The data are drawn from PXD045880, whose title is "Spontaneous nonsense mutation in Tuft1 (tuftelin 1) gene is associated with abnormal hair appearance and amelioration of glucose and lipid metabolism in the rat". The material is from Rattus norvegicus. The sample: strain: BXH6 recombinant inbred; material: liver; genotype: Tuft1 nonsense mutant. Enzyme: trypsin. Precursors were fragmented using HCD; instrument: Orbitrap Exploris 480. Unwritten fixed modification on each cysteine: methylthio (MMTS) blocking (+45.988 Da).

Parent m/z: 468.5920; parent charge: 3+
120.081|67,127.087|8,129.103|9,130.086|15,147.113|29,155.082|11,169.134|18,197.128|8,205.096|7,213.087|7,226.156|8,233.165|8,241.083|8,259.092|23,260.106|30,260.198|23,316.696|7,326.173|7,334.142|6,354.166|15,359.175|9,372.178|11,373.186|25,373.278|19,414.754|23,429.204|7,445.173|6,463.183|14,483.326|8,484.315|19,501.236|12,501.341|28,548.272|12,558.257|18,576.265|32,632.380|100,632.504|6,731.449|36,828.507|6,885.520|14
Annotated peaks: 147.113 -> y1 +K | 260.198 -> y2 +L | 373.278 -> y3 +I | 501.341 -> y4 +Q | 632.380 -> y5 +M | 316.696 -> y5++ | 731.449 -> y6 +V | 828.507 -> y7 +P | 414.754 -> y7++ | 885.520 -> y8 +G | 259.092 -> b2 +EE | 372.178 -> b3 +I | 576.265 -> b5 +FG | 129.103 -> y1-H2O | 130.086 -> y1-NH3 | 483.326 -> y4-H2O | 484.315 -> y4-NH3 | 241.083 -> b2-H2O | 354.166 -> b3-H2O | 501.236 -> b4-H2O | 558.257 -> b5-H2O | 548.272 -> a5 | 127.087 -> internal-GP-CO | 155.082 -> internal-GP | 169.134 -> internal-PV-CO | 197.128 -> internal-PV | 205.096 -> internal-FG | 260.106 -> internal-MQ | 359.175 -> internal-VMQ | 120.081 -> F immonium
Sequence: EEIFGPVMQILK
Match confidence: almost certain, 99%
Could also be: none
Molecular formula: C65H106N14O18S | Explained intensity: 87% | Protein: Aldehyde dehydrogenase, mitochondrial (Aldh2, P11884) | Location: 417-428 | Taxon: Rattus norvegicus | Precursor neutral mass: 1402.754 Da | Residues whose order the peaks leave open: none